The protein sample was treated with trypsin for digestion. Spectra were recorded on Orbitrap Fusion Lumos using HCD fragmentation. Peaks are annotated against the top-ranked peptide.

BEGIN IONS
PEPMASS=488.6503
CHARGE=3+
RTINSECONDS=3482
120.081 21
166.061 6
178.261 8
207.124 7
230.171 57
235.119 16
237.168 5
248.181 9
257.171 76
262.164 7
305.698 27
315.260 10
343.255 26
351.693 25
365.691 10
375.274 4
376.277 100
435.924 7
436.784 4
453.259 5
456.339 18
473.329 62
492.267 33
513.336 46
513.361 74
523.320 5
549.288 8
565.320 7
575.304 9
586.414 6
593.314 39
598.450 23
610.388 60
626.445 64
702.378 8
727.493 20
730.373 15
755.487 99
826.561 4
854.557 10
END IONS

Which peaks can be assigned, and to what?
y(1) = 376.277, y(2) = 513.336, y(2)^2 = 257.171, y(3) = 610.388, y(3)^2 = 305.698, b(1) = 343.255, b(2) = 456.339, b(3) = 513.361, b(4) = 626.445, b(5) = 755.487, b(6) = 854.557, a(1) = 315.260, a(4) = 598.450, a(5) = 727.493, a(6) = 826.561, int. PH-CO = 207.124, int. PH = 235.119, tag ion = 230.171

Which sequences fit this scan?
(+229.16)-LIGIEVPHK(+229.16)
Assignment confidence: high
Other possibilities: n/a

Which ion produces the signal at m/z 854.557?
Ion: b(6). m/z: 854.557. Corresponds to the first 6 residues (LIGIEV), charge 1+.